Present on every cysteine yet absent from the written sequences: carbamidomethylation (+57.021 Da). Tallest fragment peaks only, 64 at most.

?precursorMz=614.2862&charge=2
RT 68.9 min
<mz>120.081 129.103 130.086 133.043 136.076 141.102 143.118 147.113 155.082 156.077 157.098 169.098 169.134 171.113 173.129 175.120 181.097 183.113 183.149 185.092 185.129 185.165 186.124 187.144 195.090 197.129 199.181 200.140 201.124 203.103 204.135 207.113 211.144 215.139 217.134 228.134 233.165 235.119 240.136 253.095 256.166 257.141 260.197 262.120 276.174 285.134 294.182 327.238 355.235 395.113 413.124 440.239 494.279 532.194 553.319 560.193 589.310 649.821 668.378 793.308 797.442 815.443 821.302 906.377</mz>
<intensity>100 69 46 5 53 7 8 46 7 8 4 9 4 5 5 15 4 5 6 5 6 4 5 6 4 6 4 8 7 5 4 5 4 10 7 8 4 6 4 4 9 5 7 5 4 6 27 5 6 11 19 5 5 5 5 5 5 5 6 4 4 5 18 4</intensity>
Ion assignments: 120.081 = imm(F), 129.103 = y1-H2O, 130.086 = y1-NH3, 133.043 = a1, 143.118 = int(GI-CO), 147.113 = y1, 171.113 = int(GI), 253.095 = int(DH), 257.141 = int(HF-CO), 262.120 = int(GFG), 285.134 = int(HF), 294.182 = y2, 395.113 = b3-H2O, 413.124 = b3, 560.193 = b4, 668.378 = y6, 793.308 = a7, 815.443 = y7, 821.302 = b7
Best hit: CDHFGFGIFK
How sure: confident
Mass error: +2.9 ppm
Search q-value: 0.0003
From protein: Pyridine nucleotide-disulphide oxidoreductase family protein (TDE_1594, Q73MB5)
Location: 593-602
Protein's organism: Treponema denticola
Residues the ladder does not order: C1-H3, G5-G7

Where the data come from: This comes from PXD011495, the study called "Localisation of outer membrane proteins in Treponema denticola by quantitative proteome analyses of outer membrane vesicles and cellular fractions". The sample material stems from Treponema denticola ATCC 35405. The sample: strain: ATCC 35405. Proteins were proteolysed with trypsin. Setup: Q Exactive, HCD.